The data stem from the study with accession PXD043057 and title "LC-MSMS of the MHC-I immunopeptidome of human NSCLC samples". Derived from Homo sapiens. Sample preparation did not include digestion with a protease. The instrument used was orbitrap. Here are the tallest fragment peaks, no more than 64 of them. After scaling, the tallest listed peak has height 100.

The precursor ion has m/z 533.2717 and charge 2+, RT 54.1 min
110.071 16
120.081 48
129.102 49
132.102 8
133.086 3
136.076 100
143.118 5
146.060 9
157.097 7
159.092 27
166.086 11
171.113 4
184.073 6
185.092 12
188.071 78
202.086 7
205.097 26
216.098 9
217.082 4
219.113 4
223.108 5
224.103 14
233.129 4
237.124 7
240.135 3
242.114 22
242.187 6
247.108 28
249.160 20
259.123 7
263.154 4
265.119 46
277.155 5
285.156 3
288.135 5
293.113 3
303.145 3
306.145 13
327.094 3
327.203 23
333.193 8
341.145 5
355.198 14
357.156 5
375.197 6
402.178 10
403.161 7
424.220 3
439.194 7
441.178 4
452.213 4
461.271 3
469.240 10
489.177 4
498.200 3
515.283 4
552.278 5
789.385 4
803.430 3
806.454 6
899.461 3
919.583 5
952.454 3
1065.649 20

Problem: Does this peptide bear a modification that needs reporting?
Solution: No, there is none to report.

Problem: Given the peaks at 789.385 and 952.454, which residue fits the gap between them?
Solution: It works out to 163.069, which fits tyrosine (Y) (residue mass 163.063).

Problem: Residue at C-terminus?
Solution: It is tryptophan (W).

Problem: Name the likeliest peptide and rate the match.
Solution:
#1 IYGNGDLKW 95%

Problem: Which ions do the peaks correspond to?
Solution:
- imm(Y), 136.08
- imm(W), 159.09
- y1, 205.10
- a2, 249.16
- y2, 333.19
- b2, 277.16
- y7, 789.39
- y8, 952.45

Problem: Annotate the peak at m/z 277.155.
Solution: That's b2 at m/z 277.155, in other words the first 2 residues (IY), charge 1+.

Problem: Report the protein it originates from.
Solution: N-acetyllactosaminide beta-1,6-N-acetylglucosaminyl-transferase (GCNT2, Q8N0V5), residues 348 to 356.